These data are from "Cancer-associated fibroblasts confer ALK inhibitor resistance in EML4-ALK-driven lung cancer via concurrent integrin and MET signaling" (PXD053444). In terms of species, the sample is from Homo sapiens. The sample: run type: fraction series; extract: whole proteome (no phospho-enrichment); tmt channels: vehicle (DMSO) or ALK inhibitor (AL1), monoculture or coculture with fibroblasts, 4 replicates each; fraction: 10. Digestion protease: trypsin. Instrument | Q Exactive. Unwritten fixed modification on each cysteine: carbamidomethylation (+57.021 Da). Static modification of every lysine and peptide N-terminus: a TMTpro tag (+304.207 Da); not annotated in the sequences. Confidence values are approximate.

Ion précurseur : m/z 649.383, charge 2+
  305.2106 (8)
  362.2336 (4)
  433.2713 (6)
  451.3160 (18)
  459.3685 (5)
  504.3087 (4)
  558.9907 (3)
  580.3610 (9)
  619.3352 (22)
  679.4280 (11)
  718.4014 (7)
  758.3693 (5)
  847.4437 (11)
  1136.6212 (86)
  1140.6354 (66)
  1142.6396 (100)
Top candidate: GAADVEK, 99%
PTMs: only the fixed ones | Calculated monoisotopic mass: 1296.7535 Da | Backbone bonds with an ion: 6 of 6 | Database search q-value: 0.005 | From protein: Chromodomain-helicase-DNA-binding protein 4 (CHD4, Q14839) | Observed mass: 1296.751 Da | Residues the ladder does not order: none
Matched peaks: 619.3352 is b4, 451.3160 is y1, 847.4437 is b6, 679.4280 is y3, 580.3610 is y2, 305.2106 is cleaved tag, 718.4014 is b5, 433.2713 is b2, 504.3087 is b3, 362.2336 is b1